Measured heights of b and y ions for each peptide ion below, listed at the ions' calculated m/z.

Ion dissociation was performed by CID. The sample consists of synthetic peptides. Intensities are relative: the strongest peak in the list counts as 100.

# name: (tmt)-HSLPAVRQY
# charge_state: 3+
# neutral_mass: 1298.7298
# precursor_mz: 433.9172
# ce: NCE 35
    227.634 (2) b2++
    284.176 (9) b3++
    367.229 (100) b1
    454.261 (3) b2
    559.835 (1) b8++
    565.309 (2) y4
    567.345 (32) b3
    636.346 (2) y5
    733.399 (12) y6

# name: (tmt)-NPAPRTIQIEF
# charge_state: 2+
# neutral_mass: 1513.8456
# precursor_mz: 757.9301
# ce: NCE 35
    344.213 (38) b1
    383.232 (2) b5++
    433.756 (2) b6++
    441.266 (4) b2
    490.298 (3) b7++
    512.303 (19) b3
    536.271 (3) y4
    537.801 (2) y9++
    554.327 (34) b8++
    586.327 (1) y10++
    609.356 (2) b4
    610.869 (22) b9++
    675.391 (100) b10++
    750.403 (1) y6
    765.457 (2) b5
    866.505 (2) b6
    906.504 (1) y7
    979.589 (4) b7
    1003.557 (18) y8
    1074.594 (4) y9
    1107.647 (9) b8
    1171.647 (85) y10
    1220.731 (5) b9
    1349.774 (1) b10

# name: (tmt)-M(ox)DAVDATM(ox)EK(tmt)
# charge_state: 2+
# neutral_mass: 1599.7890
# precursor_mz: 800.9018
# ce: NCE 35
    376.276 (25) y1
    377.206 (11) b1
    492.233 (43) b2
    505.318 (11) y2
    555.289 (20) y8++
    563.270 (16) b3
    652.354 (9) y3
    662.338 (21) b4
    753.401 (16) y4
    777.365 (100) b5
    824.439 (96) y5
    848.402 (9) b6
    939.465 (27) y6
    949.450 (7) b7
    1038.534 (11) y7
    1096.485 (4) b8
    1109.571 (57) y8
    1224.598 (12) y9
    1225.528 (20) b9

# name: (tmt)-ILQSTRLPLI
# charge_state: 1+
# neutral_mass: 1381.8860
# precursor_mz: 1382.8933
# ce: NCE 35
    455.323 (1) y4
    456.338 (9) b2
    584.397 (23) b3
    611.424 (6) y5
    671.429 (22) b4
    712.472 (8) y6
    772.477 (14) b5
    799.504 (6) y7
    927.562 (6) y8
    928.578 (100) b6
    1040.646 (9) y9
    1041.662 (37) b7
    1138.715 (4) b8
    1251.799 (45) b9

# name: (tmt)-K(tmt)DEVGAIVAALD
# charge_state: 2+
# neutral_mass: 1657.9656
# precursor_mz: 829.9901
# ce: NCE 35
    529.816 (15) b6++
    586.358 (29) b7++
    587.428 (5) b1
    601.356 (1) y6
    635.892 (41) b8++
    671.411 (34) b9++
    672.393 (47) y7
    702.455 (6) b2
    706.929 (100) b10++
    729.414 (4) y8
    763.471 (26) b11++
    930.566 (2) b4
    1058.625 (2) b6
    1171.709 (4) b7
    1270.777 (2) b8

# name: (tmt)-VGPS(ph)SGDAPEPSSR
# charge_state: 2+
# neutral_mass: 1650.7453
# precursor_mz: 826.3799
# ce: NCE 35
    329.239 (5) b1
    386.260 (4) b2
    446.236 (18) y4
    501.728 (2) y10++
    575.278 (2) y5
    633.754 (2) y12++
    650.311 (3) b4
    662.264 (1) y13++
    672.331 (9) y6
    737.343 (2) b5
    743.368 (65) y7
    794.365 (100) b6
    858.395 (1) y8
    909.392 (31) b7
    915.417 (3) y9
    980.429 (6) b8
    1002.449 (16) y10
    1077.482 (1) b9
    1169.447 (2) y11
    1206.524 (11) b10
    1266.500 (2) y12
    1323.521 (4) y13
    1477.641 (3) b13

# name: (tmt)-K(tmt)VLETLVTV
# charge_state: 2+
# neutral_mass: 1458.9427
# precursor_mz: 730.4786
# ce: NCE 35
    464.815 (7) b4++
    515.339 (21) b5++
    571.881 (67) b6++
    621.415 (100) b7++
    671.939 (45) b8++
    799.581 (1) b3
    928.623 (2) b4
    1029.671 (2) b5
    1142.755 (3) b6
    1241.823 (3) b7

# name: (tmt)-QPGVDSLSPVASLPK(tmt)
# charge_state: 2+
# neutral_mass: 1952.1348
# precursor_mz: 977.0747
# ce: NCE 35
    358.229 (35) b1
    376.276 (13) y1
    455.282 (3) b2
    473.328 (100) y2
    512.303 (3) b3
    586.413 (10) y3
    611.371 (9) b4
    671.893 (1) y11++
    673.445 (20) y4
    726.398 (56) b5
    744.482 (19) y5
    798.464 (48) y14++
    813.430 (8) b6
    843.550 (2) y6
    926.514 (24) b7
    940.603 (48) y7
    1013.547 (33) b8
    1027.635 (26) y8
    1140.719 (6) y9
    1209.668 (16) b10
    1227.751 (53) y10
    1280.705 (15) b11
    1342.778 (12) y11
    1367.737 (11) b12
    1441.846 (2) y12
    1480.821 (44) b13
    1498.868 (3) y13
    1577.874 (4) b14
    1595.921 (63) y14

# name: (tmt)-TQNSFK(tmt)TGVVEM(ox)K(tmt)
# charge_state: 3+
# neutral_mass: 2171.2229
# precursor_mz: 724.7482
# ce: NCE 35
    711.411 (100) b9++
    760.945 (33) b10++
    825.467 (100) b11++
    1008.560 (100) y7

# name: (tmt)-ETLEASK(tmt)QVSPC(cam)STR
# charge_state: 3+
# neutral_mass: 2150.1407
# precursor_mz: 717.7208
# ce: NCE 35
    276.167 (2) y2
    310.645 (2) y5++
    354.161 (1) y6++
    359.213 (21) b1
    363.199 (6) y3
    460.260 (16) b2
    523.229 (3) y4
    573.345 (19) b3
    609.361 (55) b7++
    620.282 (42) y5
    646.353 (30) y9++
    673.390 (92) b8++
    689.869 (31) y10++
    702.387 (100) b4
    707.314 (53) y6
    722.924 (36) b9++
    725.388 (75) y11++
    766.440 (72) b10++
    773.424 (19) b5
    789.909 (28) y12++
    806.383 (23) y7
    814.967 (6) b11++
    846.451 (17) y13++
    860.456 (11) b6
    894.982 (16) b12++
    896.975 (79) y14++
    934.441 (22) y8
    938.498 (11) b13++
    989.022 (38) b14++
    1217.714 (1) b7
    1291.699 (5) y9
    1378.731 (3) y10
    1444.841 (2) b9
    1449.768 (1) y11
    1531.873 (4) b10

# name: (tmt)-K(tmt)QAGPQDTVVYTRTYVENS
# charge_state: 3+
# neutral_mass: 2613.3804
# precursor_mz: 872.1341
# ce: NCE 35
    358.247 (2) b2++
    393.766 (5) b3++
    422.276 (4) b4++
    470.803 (2) b5++
    534.832 (9) b6++
    587.428 (5) b1
    592.345 (82) b7++
    611.267 (1) y5
    616.301 (2) y10++
    642.869 (17) b8++
    665.836 (1) y11++
    692.403 (36) b9++
    712.315 (2) y6
    715.487 (5) b2
    716.359 (4) y12++
    741.938 (13) b10++
    773.873 (3) y13++
    786.524 (7) b3
    823.469 (14) b11++
    837.902 (100) y14++
    843.545 (15) b4
    886.429 (1) y15++
    914.939 (1) y16++
    952.044 (2) b13++
    969.464 (6) y8
    1002.568 (3) b14++
    1014.487 (1) y18++
    1068.657 (1) b6
    1084.099 (14) b15++
    1132.527 (13) y9
    1133.633 (29) b16++
    1183.684 (3) b7
    1198.155 (16) b17++
    1231.595 (20) y10
    1330.664 (4) y11
    1431.711 (9) y12
    1546.738 (2) y13